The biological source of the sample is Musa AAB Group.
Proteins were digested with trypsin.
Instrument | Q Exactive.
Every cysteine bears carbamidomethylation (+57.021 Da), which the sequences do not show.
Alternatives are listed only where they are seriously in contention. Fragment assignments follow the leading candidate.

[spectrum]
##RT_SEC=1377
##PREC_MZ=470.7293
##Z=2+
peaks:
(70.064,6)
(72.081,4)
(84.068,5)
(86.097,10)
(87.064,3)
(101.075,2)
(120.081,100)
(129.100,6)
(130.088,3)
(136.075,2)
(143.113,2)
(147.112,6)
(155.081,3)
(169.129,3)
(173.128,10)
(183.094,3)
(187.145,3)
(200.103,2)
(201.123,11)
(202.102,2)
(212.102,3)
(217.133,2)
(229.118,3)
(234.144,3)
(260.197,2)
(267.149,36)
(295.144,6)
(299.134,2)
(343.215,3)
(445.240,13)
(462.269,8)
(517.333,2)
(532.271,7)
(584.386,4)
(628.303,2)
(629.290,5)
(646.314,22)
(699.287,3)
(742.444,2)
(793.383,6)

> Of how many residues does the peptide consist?
8 residues in total.

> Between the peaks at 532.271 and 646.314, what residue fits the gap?
The spacing comes out at 114.043. That corresponds to asparagine (N), residue mass 114.043.

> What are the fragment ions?
m/z 70.064: immonium P
m/z 120.081: immonium F
m/z 130.088: y1-NH3
m/z 147.112: y1
m/z 212.102: internal-PN
m/z 234.144: y2
m/z 267.149: a2
m/z 295.144: b2
m/z 299.134: internal-NSP
m/z 445.240: y4
m/z 532.271: y5
m/z 628.303: y6-H2O
m/z 629.290: y6-NH3
m/z 646.314: y6
m/z 793.383: y7

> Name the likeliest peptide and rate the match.
  FFNSPNSK | high, 99%